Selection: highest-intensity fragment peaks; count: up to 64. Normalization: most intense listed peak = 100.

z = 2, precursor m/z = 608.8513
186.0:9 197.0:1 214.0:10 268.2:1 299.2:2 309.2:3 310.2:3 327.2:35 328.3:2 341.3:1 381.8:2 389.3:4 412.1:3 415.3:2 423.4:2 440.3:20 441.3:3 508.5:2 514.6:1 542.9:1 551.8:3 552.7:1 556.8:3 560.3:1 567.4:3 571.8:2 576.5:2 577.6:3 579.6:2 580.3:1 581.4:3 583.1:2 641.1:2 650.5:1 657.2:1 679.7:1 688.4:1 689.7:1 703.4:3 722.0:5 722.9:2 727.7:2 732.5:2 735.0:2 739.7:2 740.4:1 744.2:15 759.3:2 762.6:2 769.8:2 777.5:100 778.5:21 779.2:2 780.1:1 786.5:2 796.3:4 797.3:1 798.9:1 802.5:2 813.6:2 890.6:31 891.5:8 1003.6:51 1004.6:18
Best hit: NVLLPLYEQK
Match probability: 99%
Not ruled out: n/a
PTMs: none | Molecular formula: C57H93N13O16 | Protein: AB hydrolase-1 domain-containing protein (mhp126, Q601S5) | Position in protein: 201-210 | Protein's organism: Mesomycoplasma hyopneumoniae | Residues the ladder does not order: P5-L6, Y7-K10
Peak labels:
mz,ion
567.4,y4
777.5,y6
389.3,y6++
890.6,y7
1003.6,y8
551.8,y9++
214.0,b2
327.2,b3
440.3,b4
309.2,b3-H2O
186.0,a2
299.2,a3
441.3,b4 M+1
778.5,y6 M+1
891.5,y7 M+1
1004.6,y8 M+1

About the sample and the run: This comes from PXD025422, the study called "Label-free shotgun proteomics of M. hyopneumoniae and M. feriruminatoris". The study covers Mesomycoplasma hyopneumoniae 232 and Mycoplasma feriruminatoris. Sample details: strain: 232; material: cells; medium: Hayflick medium without glucose with 0.5% sodium pyruvate; time: 48 h growth. For digestion, trypsin was used. Acquisition: CID on LTQ Orbitrap Velos. Fragment masses are of low resolution, good to about 0.5 m/z.